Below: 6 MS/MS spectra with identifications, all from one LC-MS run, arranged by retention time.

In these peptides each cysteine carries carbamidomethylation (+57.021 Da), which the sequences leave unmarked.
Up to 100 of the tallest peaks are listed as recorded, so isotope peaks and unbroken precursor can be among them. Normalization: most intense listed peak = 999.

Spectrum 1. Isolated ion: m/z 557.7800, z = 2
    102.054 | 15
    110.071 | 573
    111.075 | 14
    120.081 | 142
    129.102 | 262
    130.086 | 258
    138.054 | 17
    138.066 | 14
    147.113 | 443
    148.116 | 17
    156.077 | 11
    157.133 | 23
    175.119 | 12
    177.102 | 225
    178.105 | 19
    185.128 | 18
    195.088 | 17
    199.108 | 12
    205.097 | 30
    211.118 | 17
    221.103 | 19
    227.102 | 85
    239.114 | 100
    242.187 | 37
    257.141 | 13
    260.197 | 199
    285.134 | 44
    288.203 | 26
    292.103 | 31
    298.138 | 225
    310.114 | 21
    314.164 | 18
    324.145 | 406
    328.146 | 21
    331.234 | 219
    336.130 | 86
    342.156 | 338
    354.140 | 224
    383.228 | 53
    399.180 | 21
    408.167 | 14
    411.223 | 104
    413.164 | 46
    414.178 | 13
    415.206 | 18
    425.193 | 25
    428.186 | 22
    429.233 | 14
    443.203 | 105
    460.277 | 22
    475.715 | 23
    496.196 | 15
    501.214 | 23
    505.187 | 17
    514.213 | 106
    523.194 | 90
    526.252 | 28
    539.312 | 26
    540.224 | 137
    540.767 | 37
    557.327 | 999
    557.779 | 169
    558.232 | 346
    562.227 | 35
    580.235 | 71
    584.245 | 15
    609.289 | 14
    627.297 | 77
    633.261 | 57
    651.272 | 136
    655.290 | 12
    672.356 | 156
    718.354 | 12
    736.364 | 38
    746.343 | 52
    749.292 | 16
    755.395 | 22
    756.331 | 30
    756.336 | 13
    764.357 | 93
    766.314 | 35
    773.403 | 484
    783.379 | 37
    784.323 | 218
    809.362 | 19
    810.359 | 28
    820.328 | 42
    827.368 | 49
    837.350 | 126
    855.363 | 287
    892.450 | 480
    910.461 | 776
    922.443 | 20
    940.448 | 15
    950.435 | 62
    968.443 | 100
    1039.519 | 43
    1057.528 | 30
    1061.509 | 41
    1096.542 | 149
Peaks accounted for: 147.113 y1 +K, 260.197 y2 +L, 331.234 y3 +A, 460.277 y4 +E, 672.356 y6 +DP, 773.403 y7 +T, 910.461 y8 +H, 1057.528 y9 +F, 205.097 b2 +GF, 342.156 b3 +H, 443.203 b4 +T, 328.146 b6(2+) +DP, 784.323 b7 +E, 855.363 b8 +A, 428.186 b8(2+), 968.443 b9 +L, 129.102 y1-18, 130.086 y1-17, 242.187 y2-18, 755.395 y7-18, 892.450 y8-18, 1039.519 y9-18, 324.145 b3-18, 425.193 b4-18, 540.224 b5-18, 766.314 b7-18, 837.350 b8-18, 950.435 b9-18, 177.102 a2, 314.164 a3, 415.206 a4, 756.331 a7, 827.368 a8, 940.448 a9, 557.779 prec(2+), 157.133 AL-28 internal, 185.128 AL internal, 199.108 PE-28 internal, 211.118 HT-28 internal, 221.103 HT-18 internal, 227.102 PE internal, 239.114 HT internal, 257.141 FH-28 internal, 285.134 FH internal, 298.138 PEA internal, 336.130 HTD-18 internal, 354.140 HTD internal, 411.223 PEAL internal, 413.164 DPEA internal, 102.054 imm. E, 110.071 imm. H, 120.081 imm. F, 111.075 imm. H M+1, 148.116 y1 M+1, 178.105 a2 M+1
Rank 1: GFHTDPEALK
Estimated probability: 99%
Calculated monoisotopic mass: 1113.5455 Da
Mass error: -0.0 ppm
Bond coverage: 8 of 9
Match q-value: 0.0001
Observed mass: 1113.545 Da

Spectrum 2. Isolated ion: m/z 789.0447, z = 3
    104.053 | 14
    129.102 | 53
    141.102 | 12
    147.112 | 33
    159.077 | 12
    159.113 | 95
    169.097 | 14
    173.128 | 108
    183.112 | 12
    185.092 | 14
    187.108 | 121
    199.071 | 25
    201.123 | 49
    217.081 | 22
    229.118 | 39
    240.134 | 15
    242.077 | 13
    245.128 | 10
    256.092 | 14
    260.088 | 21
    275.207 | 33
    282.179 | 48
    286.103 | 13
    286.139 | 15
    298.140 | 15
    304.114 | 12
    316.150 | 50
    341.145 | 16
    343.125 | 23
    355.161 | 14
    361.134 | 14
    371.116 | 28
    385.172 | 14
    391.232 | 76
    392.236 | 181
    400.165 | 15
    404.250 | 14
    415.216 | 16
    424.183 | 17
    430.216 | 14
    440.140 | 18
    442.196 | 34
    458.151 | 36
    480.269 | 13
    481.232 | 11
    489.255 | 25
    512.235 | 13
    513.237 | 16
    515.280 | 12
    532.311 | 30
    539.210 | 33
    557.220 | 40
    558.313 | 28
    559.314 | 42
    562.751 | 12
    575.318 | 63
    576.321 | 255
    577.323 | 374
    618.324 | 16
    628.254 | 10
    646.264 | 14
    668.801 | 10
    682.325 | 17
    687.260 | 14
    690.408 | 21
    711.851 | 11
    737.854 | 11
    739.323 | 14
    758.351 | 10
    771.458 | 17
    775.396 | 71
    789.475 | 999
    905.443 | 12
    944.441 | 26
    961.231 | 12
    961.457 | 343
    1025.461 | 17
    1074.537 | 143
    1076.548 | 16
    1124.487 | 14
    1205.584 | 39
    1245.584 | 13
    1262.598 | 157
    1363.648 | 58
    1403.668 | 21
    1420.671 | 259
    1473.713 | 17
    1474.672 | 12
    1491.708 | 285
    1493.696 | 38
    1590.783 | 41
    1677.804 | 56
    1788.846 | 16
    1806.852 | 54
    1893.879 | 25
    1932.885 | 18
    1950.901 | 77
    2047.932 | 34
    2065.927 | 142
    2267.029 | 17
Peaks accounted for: 147.112 y1 +K, 275.207 y2 +K, 404.250 y3 +E, 532.311 y4 +Q, 775.396 y6 +NE, 961.457 y8 +GE, 481.232 y8(2+), 1074.537 y9 +I, 1205.584 y10 +M, 1262.598 y11 +G, 1363.648 y12 +T, 682.325 y12(2+), 1420.671 y13 +G, 1491.708 y14 +A, 1590.783 y15 +V, 1677.804 y16 +S, 1806.852 y17 +E, 1893.879 y18 +S, 1950.901 y19 +G, 2065.927 y20 +D, 187.108 b2 +VS, 415.216 b4 +ID, 129.102 y1-18, 515.280 y4-17, 1245.584 y11-17, 1474.672 y14-17, 1788.846 y17-18, 1932.885 y19-18, 2047.932 y20-18, 169.097 b2-18, 282.179 b3-18, 159.113 a2, 159.077 GT internal, 173.128 SI-28 internal, 183.112 SI-18 internal, 199.071 SE-18 internal, 201.123 SI internal, 217.081 SE internal, 229.118 ID internal, 242.077 DGS-18 internal, 260.088 DGS internal, 286.103 SES-18 internal, 286.139 IDG internal, 298.140 SID-18 internal, 304.114 SES internal, 316.150 SID internal, 361.134 GSES internal, 104.053 imm. M
Rank 1: VSIDGSESVAGTGMIGENEQEKK
Estimated probability: 99%
Calculated monoisotopic mass: 2364.1115 Da
Mass error: +0.3 ppm
Bond coverage: 19 of 22
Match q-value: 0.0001
Observed mass: 2364.112 Da

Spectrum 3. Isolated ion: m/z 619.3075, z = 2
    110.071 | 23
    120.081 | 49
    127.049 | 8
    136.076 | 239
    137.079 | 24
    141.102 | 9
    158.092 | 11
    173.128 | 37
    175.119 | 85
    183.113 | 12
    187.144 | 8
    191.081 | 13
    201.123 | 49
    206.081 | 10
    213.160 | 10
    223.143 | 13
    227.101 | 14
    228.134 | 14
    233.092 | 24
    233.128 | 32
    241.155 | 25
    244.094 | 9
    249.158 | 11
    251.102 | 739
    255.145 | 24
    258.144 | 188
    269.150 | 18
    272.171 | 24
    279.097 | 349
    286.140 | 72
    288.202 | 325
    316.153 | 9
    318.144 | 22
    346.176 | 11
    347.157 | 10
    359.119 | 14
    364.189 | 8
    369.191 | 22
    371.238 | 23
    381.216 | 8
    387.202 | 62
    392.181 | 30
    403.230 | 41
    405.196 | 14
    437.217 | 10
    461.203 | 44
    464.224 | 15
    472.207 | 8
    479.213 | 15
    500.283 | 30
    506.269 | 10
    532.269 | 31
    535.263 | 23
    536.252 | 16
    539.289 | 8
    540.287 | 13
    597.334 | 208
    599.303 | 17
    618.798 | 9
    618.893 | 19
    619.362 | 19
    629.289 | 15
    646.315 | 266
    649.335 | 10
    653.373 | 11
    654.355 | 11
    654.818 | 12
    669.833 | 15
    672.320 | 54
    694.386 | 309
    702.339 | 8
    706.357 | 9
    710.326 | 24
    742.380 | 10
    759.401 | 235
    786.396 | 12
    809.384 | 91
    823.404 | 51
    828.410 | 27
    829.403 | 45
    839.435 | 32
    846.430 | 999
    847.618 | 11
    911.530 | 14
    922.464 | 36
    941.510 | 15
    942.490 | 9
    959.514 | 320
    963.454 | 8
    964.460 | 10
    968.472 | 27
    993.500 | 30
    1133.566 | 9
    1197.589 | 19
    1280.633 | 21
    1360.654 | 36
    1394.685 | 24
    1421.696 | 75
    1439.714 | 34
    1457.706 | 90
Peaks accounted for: 175.119 y1 +R, 288.202 y2 +L, 403.230 y3 +D, 532.269 y4 +E, 646.315 y5 +N, 759.401 y6 +L, 846.430 y7 +S, 959.514 y8 +I, 279.097 b2 +DY, 392.181 b3 +I, 479.213 b4 +S, 158.092 y1-17, 629.289 y5-17, 829.403 y7-17, 941.510 y8-18, 942.490 y8-17, 461.203 b4-18, 251.102 a2, 364.189 a3, 173.128 IS-28 internal, 183.113 IS-18 internal, 201.123 IS internal, 228.134 LN internal, 244.094 NE internal, 359.119 NED internal, 136.076 imm. Y, 137.079 imm. Y M+1
Rank 1: DYISLNEDLR
Estimated probability: 99%
Calculated monoisotopic mass: 1236.5986 Da
Mass error: +1.5 ppm
Bond coverage: 8 of 9
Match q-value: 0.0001
Observed mass: 1236.600 Da

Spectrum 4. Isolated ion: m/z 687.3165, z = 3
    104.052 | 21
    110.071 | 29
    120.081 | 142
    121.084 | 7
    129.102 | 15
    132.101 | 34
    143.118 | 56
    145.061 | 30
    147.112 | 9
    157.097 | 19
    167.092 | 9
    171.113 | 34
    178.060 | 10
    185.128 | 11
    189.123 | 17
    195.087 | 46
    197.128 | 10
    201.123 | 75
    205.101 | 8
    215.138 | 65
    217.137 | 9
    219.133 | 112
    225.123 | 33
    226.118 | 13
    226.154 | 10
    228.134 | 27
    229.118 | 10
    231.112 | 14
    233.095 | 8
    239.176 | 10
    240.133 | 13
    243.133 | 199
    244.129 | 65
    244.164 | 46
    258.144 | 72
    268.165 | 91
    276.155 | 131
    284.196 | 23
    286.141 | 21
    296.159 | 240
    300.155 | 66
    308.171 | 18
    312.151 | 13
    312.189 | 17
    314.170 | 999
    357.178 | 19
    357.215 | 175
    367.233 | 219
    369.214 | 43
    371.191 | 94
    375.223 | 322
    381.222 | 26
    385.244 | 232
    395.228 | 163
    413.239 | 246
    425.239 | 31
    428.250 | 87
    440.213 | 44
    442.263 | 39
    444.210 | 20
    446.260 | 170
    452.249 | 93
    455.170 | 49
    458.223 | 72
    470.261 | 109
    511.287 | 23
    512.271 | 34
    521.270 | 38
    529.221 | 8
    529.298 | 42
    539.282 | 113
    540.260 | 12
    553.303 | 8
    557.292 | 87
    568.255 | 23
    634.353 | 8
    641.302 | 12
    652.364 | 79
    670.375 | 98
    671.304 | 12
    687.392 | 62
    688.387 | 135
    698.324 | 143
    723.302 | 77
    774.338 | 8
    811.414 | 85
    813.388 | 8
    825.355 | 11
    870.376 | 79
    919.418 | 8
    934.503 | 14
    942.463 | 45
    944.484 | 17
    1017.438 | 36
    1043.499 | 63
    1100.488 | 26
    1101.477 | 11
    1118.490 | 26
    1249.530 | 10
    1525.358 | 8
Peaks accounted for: 147.112 y1 +K, 244.164 y2 +P, 381.222 y3 +H, 641.302 y5 +ME, 698.324 y6 +G, 811.414 y7 +I, 942.463 y8 +M, 1043.499 y9 +T, 195.087 b2 +GH, 308.171 b3 +L, 723.302 b7, 870.376 b8 +F, 1017.438 b9 +F, 1118.490 b10 +T, 1249.530 b11 +M, 129.102 y1-18, 226.154 y2-18, 312.151 y5-18(2+), 1100.488 b10-18, 1101.477 b10-17, 167.092 a2, 104.052 imm. M, 110.071 imm. H, 120.081 imm. F, 121.084 imm. F M+1
Rank 1: GHLGDQDFFTMIGMEHPK
Estimated probability: 99%
Calculated monoisotopic mass: 2058.9292 Da
Mass error: -0.7 ppm
Bond coverage: 12 of 17
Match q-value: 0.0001
Observed mass: 2058.928 Da

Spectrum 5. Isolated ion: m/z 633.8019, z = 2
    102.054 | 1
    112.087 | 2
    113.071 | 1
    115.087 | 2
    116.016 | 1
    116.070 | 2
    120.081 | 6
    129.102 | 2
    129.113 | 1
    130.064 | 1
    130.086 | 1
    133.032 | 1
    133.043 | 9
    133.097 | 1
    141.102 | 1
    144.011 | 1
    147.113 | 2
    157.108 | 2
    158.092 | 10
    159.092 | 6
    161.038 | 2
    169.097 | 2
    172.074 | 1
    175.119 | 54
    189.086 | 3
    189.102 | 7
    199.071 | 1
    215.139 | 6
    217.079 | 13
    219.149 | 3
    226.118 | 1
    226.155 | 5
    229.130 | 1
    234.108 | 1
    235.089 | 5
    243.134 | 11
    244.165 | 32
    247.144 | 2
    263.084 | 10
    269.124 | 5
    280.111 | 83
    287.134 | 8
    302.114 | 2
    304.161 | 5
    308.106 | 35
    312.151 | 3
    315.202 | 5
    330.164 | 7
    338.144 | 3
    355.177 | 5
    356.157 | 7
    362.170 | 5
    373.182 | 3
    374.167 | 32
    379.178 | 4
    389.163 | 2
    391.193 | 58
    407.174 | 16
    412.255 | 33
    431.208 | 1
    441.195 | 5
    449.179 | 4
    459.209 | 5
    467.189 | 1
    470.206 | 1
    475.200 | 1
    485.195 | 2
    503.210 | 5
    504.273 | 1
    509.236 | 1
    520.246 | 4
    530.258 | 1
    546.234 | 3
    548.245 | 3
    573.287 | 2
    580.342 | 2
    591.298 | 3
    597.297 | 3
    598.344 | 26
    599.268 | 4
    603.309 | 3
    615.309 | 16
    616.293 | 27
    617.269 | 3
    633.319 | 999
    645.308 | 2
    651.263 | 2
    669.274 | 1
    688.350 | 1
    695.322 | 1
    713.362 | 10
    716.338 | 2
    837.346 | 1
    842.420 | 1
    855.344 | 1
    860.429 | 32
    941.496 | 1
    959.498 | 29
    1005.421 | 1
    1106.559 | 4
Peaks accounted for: 147.113 y1 +K, 244.165 y2 +P, 315.202 y3 +A, 412.255 y4 +P, 713.362 y6 +DW, 860.429 y7 +F, 959.498 y8 +V, 1106.559 y9 +F, 308.106 b2 +CF, 407.174 b3 +V, 669.274 b5 +FD, 855.344 b6 +W, 129.102 y1-18, 130.086 y1-17, 226.155 y2-18, 842.420 y7-18, 941.496 y8-18, 389.163 b3-18, 651.263 b5-18, 837.346 b6-18, 1005.421 b8-18, 133.043 a1, 280.111 a2, 379.178 a3, 141.102 PA-28 internal, 169.097 PA internal, 219.149 FV-28 internal, 247.144 FV internal, 302.114 DW internal, 355.177 WPA internal, 362.170 VFD internal, 449.179 FDW internal, 470.206 DWPA internal, 509.236 FVFD internal, 546.234 FDWP internal, 120.081 imm. F, 159.092 imm. W
Rank 1: CFVFDWPAPK
Estimated probability: 99%
Calculated monoisotopic mass: 1265.5903 Da
Mass error: -0.8 ppm
Bond coverage: 9 of 9
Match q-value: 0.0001
Observed mass: 1265.589 Da

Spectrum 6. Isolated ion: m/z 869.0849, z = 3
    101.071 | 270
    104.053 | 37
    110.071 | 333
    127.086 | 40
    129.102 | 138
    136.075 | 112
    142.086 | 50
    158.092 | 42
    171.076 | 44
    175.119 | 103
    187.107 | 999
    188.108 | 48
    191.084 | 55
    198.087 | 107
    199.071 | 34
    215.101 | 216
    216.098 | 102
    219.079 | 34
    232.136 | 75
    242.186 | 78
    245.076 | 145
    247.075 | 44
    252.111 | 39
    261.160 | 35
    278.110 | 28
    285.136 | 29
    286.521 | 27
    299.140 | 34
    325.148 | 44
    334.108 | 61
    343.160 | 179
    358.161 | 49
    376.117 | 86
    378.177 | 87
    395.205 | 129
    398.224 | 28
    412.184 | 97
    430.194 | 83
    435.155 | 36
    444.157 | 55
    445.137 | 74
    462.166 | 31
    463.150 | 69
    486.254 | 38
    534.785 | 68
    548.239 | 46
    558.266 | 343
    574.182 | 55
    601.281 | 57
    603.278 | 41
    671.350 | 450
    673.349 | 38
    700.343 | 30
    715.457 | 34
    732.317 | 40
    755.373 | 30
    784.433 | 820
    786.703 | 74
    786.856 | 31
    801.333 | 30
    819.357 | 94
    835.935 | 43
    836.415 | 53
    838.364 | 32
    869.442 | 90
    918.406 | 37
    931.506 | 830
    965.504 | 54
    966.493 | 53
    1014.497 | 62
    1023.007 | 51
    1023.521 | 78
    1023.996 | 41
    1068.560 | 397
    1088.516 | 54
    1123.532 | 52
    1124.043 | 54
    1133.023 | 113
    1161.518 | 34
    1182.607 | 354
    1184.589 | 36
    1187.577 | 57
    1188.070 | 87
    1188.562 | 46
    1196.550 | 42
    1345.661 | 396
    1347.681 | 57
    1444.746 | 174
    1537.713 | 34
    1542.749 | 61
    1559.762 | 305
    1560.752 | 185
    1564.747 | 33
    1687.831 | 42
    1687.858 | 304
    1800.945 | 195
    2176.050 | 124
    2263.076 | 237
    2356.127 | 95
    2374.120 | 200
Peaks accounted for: 175.119 y1 +R, 232.136 y2 +G, 395.205 y3 +Y, 558.266 y4 +Y, 671.350 y5 +L, 784.433 y6 +L, 931.506 y7 +F, 1068.560 y8 +H, 534.785 y8(2+), 1182.607 y9 +N, 1345.661 y10 +Y, 673.349 y10(2+), 1444.746 y11 +V, 1559.762 y12 +D, 1687.858 y13 +K, 1800.945 y14 +L, 965.504 y15(2+) +E, 1023.007 y16(2+) +D, 2176.050 y17 +M, 1088.516 y17(2+), 2263.076 y18 +S, 215.101 b2 +DV, 343.160 b3 +Q, 430.194 b4 +S, 1161.518 b10, 1537.713 b13 +VYN, 2374.120 b19, 1187.577 b19(2+), 158.092 y1-17, 378.177 y3-17, 1542.749 y12-17, 835.935 y13-17(2+), 1014.497 y16-17(2+), 1123.532 y18-17(2+), 325.148 b3-18, 412.184 b4-18, 2356.127 b19-18, 187.107 a2, 191.084 SM-28 internal, 198.087 QS-18 internal, 216.098 QS internal, 219.079 SM internal, 242.186 LK internal, 245.076 DE internal, 247.075 MD internal, 252.111 NH internal, 261.160 FL internal, 285.136 HF internal, 334.108 SMD internal, 358.161 DEL internal, 376.117 MDE internal, 462.166 QSMD internal, 463.150 SMDE internal, 486.254 DELK internal, 101.071 imm. Q, 104.053 imm. M, 110.071 imm. H, 136.075 imm. Y, 188.108 a2 M+1, 1124.043 y18-17(2+) M+1, 1188.070 b19(2+) M+1, 1188.562 b19(2+) M+2
Rank 1: DVQSMDELKDVYNHFLLYYGR
Estimated probability: 99%
Calculated monoisotopic mass: 2604.2319 Da
Mass error: +0.4 ppm
Bond coverage: 19 of 20
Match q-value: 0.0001
Observed mass: 2604.233 Da

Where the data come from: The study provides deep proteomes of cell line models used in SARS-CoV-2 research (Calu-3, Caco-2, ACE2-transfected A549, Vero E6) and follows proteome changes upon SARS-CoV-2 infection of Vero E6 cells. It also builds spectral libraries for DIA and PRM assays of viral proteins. Cell lysates digested, peptides fractionated into many fractions (possibly stable isotope labelled), analysed by LC-MS/MS on an Orbitrap Fusion Lumos; reanalysed with MaxQuant. Sample details: material: cells. Digest: trypsin. MS used: Orbitrap Fusion Lumos.